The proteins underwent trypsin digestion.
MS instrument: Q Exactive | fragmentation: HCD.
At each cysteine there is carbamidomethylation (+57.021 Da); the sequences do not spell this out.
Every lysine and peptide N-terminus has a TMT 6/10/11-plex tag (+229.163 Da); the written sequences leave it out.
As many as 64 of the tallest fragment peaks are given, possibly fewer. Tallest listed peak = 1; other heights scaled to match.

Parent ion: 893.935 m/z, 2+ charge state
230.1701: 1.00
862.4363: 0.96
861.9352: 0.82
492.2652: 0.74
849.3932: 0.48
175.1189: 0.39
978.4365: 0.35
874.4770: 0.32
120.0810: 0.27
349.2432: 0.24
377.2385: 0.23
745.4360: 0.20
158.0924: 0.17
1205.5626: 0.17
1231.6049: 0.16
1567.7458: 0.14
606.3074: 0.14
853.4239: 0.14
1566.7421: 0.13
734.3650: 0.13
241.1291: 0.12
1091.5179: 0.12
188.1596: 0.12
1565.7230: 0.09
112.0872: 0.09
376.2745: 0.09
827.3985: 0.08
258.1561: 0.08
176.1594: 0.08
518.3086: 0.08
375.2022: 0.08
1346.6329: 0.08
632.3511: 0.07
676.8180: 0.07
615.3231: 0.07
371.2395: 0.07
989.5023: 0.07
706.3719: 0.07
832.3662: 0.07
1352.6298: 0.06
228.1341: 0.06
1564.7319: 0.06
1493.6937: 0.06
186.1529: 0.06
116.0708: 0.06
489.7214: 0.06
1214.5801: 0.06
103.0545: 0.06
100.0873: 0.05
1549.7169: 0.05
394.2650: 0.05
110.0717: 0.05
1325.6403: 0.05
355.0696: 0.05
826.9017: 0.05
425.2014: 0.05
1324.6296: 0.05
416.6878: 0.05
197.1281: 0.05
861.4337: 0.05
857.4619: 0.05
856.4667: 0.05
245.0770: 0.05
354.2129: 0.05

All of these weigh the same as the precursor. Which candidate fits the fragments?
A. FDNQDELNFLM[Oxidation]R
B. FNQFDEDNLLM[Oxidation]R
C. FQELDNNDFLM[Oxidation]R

Result: A, FDNQDELNFLM[Oxidation]R. Matched b and y ions per candidate: 10 for A, 3 for B and 5 for C.

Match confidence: 99%
Fragment annotation:
230.1701 tag ion
862.4363 precursor-CH4SO^2 13C
861.9352 precursor-CH4SO^2
492.2652 b2
849.3932 b5
175.1189 y1
978.4365 b6
874.4770 y7-CH4SO
120.0810 Imm-F
349.2432 a1
377.2385 b1
745.4360 y6-CH4SO
158.0924 y1-NH3
1205.5626 b8
1231.6049 y10-CH4SO
606.3074 b3
734.3650 b4
1091.5179 b7
112.0872 Imm-R-NH3
258.1561 y2-CH4SO
518.3086 y4-CH4SO
375.2022 internal LNF
1346.6329 y11-CH4SO
632.3511 y5-CH4SO
371.2395 y3-CH4SO
989.5023 y8-CH4SO
706.3719 a4
832.3662 b5-NH3
1352.6298 b9
1325.6403 a9 13C
1324.6296 a9